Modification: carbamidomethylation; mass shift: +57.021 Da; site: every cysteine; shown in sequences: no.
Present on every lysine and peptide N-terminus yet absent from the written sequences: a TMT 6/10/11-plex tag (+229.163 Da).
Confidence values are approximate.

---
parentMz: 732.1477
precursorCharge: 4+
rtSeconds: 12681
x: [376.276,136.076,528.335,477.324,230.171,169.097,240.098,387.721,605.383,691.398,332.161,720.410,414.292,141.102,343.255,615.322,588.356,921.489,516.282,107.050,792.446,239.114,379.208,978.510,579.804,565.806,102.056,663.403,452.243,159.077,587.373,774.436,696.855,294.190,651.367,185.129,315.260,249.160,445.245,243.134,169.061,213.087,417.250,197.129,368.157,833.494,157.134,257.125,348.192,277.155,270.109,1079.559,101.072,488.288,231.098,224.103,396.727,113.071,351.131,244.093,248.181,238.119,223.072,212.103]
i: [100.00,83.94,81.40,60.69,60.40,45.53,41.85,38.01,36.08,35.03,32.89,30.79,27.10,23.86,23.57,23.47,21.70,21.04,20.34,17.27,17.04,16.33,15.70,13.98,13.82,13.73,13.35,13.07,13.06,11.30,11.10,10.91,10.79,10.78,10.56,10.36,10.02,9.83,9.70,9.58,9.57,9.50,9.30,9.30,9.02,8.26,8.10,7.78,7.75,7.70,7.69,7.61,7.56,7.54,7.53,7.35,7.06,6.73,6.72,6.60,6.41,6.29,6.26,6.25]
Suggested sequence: LANYTEGTPAYLALEQQIDQTK - very high, 99%
Modifications: only the fixed ones | Molecular formula: C125[13C]8H211N29[15N]2O42 | Theoretical neutral mass: 2924.5537 Da | Precursor error: +2.7 ppm | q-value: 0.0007 | Protein match: Photosystem I reaction center subunit III (psaF, Q4G3B9) | Protein positions: 52-73 | Precursor neutral mass: 2924.562 Da | Order taken from the database: P9-Q17
Peak labels:
101.072  imm(Q)
102.056  imm(E)
136.076  imm(Y)
141.102  PA-CO internal
157.134  LA-CO internal
159.077  GT internal
169.097  PA internal
185.129  LA internal
213.087  TE-H2O internal
230.171  cleaved tag
231.098  TE internal
243.134  LE internal
244.093  DQ internal
249.160  YL-CO internal
257.125  QQ internal
277.155  YL internal
294.190  y3-H2O++
315.260  a1
332.161  PAY internal
343.255  b1
348.192  AYL internal
376.276  y1
414.292  b2
417.250  y5++
445.245  PAYL internal
477.324  y2
516.282  PAYLA internal
528.335  b3
587.373  y3-H2O
588.356  y3-NH3
605.383  y3
663.403  a4
691.398  b4
720.410  y4
774.436  b5-H2O
792.446  b5
833.494  y5
921.489  b6
978.510  b7
1079.559  b8

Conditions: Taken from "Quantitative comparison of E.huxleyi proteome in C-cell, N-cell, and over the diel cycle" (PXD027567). The specimen is from Emiliania huxleyi. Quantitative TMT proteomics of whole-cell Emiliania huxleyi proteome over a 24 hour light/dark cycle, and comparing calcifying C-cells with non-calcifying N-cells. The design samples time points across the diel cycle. Protease used: trypsin. Run on Q Exactive HF, fragmented with HCD.